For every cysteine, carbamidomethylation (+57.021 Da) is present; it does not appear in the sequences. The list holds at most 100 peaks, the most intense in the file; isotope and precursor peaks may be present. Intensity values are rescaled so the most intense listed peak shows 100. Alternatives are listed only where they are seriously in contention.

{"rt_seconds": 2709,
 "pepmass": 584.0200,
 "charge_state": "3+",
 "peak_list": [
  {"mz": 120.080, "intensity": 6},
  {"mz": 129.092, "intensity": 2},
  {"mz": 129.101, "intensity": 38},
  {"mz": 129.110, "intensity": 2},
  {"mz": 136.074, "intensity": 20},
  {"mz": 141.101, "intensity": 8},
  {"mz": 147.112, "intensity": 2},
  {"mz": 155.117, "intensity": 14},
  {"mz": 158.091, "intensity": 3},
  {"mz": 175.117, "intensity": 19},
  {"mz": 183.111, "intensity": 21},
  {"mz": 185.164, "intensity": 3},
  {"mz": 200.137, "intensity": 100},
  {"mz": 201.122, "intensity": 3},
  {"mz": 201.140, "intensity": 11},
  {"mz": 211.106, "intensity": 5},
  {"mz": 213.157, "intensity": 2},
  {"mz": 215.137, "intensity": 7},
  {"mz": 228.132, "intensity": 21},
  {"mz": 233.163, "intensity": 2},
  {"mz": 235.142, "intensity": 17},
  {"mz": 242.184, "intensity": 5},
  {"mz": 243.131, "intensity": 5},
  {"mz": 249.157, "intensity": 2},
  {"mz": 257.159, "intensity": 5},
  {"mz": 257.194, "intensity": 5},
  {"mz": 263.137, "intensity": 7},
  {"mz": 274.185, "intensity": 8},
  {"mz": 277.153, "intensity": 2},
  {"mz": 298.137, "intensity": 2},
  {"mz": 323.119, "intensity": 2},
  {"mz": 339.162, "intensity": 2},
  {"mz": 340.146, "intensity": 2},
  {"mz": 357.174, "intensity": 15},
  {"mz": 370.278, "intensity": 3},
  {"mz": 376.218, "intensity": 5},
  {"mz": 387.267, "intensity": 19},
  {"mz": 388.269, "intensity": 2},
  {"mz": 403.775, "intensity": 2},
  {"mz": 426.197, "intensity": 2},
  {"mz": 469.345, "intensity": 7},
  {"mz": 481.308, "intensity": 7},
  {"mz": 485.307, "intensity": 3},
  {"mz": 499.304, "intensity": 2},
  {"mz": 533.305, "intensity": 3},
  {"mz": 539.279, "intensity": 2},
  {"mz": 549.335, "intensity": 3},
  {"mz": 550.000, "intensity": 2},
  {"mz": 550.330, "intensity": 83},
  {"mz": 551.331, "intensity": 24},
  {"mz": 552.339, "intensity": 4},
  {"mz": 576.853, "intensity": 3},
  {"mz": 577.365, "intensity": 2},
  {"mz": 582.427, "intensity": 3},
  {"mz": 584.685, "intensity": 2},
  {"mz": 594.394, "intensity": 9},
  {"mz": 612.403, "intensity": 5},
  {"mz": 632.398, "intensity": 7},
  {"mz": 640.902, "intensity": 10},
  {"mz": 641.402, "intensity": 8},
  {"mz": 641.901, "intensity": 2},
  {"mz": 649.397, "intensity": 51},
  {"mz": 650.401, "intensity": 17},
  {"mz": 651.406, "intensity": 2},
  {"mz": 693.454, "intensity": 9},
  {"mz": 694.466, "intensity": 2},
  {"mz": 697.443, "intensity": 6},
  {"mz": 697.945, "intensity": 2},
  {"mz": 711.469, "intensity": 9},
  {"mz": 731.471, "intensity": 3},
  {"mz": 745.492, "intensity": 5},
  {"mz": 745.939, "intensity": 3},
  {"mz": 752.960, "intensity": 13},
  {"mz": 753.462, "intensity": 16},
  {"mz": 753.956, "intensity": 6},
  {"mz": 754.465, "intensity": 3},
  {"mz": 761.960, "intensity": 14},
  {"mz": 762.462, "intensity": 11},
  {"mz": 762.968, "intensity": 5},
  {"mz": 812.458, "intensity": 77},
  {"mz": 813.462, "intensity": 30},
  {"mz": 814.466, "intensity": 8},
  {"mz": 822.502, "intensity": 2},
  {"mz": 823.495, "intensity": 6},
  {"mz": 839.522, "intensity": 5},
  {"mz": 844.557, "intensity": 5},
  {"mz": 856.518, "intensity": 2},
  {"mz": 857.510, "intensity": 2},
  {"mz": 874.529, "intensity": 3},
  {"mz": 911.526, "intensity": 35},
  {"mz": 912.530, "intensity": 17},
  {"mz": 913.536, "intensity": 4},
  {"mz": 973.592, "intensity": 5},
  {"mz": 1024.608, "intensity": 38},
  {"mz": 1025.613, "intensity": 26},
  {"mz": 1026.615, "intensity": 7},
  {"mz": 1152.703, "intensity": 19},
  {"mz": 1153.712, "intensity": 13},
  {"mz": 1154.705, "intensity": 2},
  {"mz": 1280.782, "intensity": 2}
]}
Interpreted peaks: 175.117: y1; 274.185: y2; 387.267: y3; 550.330: y4; 649.397: y5; 812.458: y6; 911.526: y7; 1024.608: y8; 1152.703: y9; 576.853: y9^2; 640.902: y10^2; 697.443: y11^2; 761.960: y12^2; 228.132: b2; 357.174: b3; 839.522: b7; 158.091: y1-17; 257.159: y2-17; 533.305: y4-17; 752.960: y12-18^2; 211.106: b2-17; 339.162: b3-18; 340.146: b3-17; 822.502: b7-17; 200.137: a2; 185.164: internal-LV-28; 213.157: internal-LV; 215.137: internal-IE-28; 235.142: internal-VY-28; 242.184: internal-IK; 243.131: internal-IE; 249.157: internal-YL-28; 257.194: internal-KK; 263.137: internal-VY; 277.153: internal-YL; 370.278: internal-IKK; 376.218: internal-LVY; 426.197: internal-YVY; 469.345: internal-KKLV; 539.279: internal-YVYL; 136.074: imm(Y); 201.140: a2 M+1; 388.269: y3 M+1; 551.331: y4 M+1; 552.339: y4 M+2; 641.402: y10^2 M+1; 641.901: y10^2 M+2; 650.401: y5 M+1; 651.406: y5 M+2; 697.945: y11^2 M+1; 753.462: y12-18^2 M+1; 762.462: y12^2 M+1; 762.968: y12^2 M+2; 813.462: y6 M+1; 814.466: y6 M+2; 912.530: y7 M+1; 913.536: y7 M+2; 1025.613: y8 M+1; 1026.615: y8 M+2; 1153.712: y9 M+1
Likeliest peptide: NIEIKKLVYVYLVR
How sure: high, 99%
Theoretical neutral mass: 1749.0553 Da | Error: -9.8 ppm | Share of listed intensity explained: 80% | Cleavages seen: 12 of 13 | Protein match: AP-3 complex subunit beta-1 (AP3B1, O00203) | Stretches of unproven order: N1-I2

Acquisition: Sample from Homo sapiens. Proteins were proteolysed with trypsin. These are HCD spectra.